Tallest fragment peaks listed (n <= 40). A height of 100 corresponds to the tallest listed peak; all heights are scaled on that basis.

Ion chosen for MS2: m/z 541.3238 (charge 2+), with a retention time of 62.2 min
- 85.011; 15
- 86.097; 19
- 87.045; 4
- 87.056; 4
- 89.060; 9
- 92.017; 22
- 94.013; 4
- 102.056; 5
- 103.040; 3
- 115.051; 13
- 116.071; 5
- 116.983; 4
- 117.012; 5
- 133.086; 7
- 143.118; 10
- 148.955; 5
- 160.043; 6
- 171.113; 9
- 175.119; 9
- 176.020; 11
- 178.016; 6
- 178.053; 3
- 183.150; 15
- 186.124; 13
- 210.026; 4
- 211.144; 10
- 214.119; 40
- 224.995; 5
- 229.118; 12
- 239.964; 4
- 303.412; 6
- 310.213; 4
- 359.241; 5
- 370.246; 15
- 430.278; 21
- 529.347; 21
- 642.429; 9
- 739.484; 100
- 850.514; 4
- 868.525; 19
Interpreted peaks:
86.10: immonium L/I
87.06: a1
102.06: immonium E
115.05: b1
143.12: int. VA-CO
171.11: int. VA
175.12: y1
183.15: int. PL-CO
186.12: a2
211.14: int. PL
214.12: b2
229.12: int. VE
310.21: int. PLV
359.24: y3
370.25: y7 2+
430.28: y4
529.35: y5
642.43: y6
739.48: y7
850.51: y8-H2O
868.53: y8
Plausible peptides:
1) (+43.01)-AVEPLVAALR	80%
2) something unlisted	20%
Observed mass: 1080.633 Da

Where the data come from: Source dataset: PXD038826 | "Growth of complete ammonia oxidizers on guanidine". Organism of origin: Candidatus Nitrospira inopinata. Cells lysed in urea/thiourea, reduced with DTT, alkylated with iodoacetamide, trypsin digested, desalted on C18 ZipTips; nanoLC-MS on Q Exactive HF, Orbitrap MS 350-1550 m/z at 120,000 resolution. The peptides result from digestion with trypsin. These are HCD spectra acquired on Q Exactive HF.